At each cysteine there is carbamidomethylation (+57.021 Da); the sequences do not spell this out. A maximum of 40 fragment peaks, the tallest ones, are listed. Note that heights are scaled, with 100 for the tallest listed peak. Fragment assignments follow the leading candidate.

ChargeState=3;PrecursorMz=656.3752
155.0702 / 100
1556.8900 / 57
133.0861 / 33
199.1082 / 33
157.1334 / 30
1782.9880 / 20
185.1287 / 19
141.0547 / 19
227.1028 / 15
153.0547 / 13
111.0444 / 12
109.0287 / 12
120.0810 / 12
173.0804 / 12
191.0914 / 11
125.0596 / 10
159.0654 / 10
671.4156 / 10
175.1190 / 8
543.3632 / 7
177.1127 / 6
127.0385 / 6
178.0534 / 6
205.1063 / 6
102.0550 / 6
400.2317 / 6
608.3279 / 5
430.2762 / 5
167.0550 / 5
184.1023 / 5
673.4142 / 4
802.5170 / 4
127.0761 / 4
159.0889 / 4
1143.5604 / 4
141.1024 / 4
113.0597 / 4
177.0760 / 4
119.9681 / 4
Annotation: y1+ +R at 175.1190, y4+ +AAL at 430.2762, y5+ +L at 543.3632, y6+ +Q at 671.4156, y14+ at 1556.8900, y16+ +PE at 1782.9880, b2+ +AL at 185.1287, a2+ at 157.1334, imm(E) at 102.0550, imm(F) at 120.0810
Peptide call: ALPEPDRTGLFVQLAALR
Confidence: probable, 90%
Error: +1.9 ppm
Explained intensity: 33%
Backbone bonds with an ion: 6 of 17
Measured neutral mass: 1966.104 Da

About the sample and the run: The protein sample was treated with trypsin for digestion. Spectrometer: Orbitrap Fusion. The peak lists were processed by MaxQuant, which moves fragments of known charge to their 1+ m/z.